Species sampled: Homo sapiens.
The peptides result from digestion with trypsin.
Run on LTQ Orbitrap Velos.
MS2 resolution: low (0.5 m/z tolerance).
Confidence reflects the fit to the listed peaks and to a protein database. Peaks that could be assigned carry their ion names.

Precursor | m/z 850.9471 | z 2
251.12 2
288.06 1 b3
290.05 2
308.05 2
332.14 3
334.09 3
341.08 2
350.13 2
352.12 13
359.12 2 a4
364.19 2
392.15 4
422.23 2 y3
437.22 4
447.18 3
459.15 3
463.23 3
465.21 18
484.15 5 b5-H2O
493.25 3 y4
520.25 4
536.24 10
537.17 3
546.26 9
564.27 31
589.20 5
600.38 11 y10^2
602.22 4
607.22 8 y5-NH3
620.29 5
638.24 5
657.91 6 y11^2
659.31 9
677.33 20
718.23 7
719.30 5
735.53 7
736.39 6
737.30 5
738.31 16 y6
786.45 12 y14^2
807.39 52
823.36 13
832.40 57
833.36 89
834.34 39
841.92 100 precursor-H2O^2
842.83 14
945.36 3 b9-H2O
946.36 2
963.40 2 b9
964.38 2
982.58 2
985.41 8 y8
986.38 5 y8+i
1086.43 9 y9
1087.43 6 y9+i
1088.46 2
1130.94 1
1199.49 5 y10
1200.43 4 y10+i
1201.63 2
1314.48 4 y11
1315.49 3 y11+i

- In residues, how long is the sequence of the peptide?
  A total of 15 residues.

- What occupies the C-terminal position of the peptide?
  Arginine [R].

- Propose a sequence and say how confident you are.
    ETGVDLTK[Label:2H(4)]DNMALQR[Label:13C(6)] (very high, 99%)

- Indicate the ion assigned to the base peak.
  mz=841.92; ion=precursor-H2O^2; description=the whole peptide after loss of water

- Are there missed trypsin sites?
  No missed sites.

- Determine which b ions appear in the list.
  b3 and b9.